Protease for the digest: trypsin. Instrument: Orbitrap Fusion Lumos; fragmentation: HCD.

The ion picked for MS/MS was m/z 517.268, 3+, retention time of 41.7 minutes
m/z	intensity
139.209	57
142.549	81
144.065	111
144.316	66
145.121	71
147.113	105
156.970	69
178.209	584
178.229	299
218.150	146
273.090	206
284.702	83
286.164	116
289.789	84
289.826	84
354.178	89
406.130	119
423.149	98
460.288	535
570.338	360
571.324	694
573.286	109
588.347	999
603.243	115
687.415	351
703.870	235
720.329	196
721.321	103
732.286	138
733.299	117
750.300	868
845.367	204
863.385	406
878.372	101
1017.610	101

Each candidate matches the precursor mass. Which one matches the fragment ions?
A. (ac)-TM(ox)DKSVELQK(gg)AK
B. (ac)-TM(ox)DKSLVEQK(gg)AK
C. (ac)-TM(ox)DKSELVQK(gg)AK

C

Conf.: secure
Peak annotations: 144.065: b1 | 147.113: y1 | 218.150: y2 | 273.090: b2-H2O | 286.164: y4-NH3++ | 406.130: b3 | 460.288: y3 | 570.338: y4-H2O | 571.324: y4-NH3 | 588.347: y4 | 603.243: b5-H2O | 687.415: y5 | 703.870: y11++ | 732.286: b6-H2O | 750.300: b6 | 845.367: b7-H2O | 863.385: b7